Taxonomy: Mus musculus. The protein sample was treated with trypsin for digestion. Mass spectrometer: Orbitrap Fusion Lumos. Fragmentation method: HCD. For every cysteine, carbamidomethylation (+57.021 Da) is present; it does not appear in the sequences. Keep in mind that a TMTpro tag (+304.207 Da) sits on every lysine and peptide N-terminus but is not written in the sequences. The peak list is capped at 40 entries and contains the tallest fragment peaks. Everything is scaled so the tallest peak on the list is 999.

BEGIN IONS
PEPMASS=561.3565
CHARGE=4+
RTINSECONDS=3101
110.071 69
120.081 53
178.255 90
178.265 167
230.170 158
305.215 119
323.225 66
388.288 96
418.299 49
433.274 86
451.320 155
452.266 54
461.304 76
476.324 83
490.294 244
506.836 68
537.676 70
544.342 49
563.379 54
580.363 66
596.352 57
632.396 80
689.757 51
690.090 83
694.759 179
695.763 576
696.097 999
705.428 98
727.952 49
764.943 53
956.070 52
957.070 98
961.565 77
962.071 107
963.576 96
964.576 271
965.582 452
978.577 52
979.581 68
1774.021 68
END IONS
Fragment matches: 305.215: cleaved tag | 418.299: b1 | 451.320: y1 | 452.266: b5²⁺ | 506.836: y3²⁺ | 537.676: y8³⁺ | 563.379: y4²⁺ | 580.363: y2 | 632.396: b3 | 727.952: y7²⁺
Candidates: {"LVDRDTLLKEK": "highly likely"}
Modifications: only the fixed ones
Monoisotopic mass: 2241.3878 Da
Precursor mass error: +4.0 ppm
Bond coverage: 8 of 10
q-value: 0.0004
Source protein: Cysteine--tRNA ligase, cytoplasmic (Cars1, Q9ER72)
Location: 724-734
Protein's organism: Mus musculus
Residues whose order the peaks leave open: V2-D3, T6-L7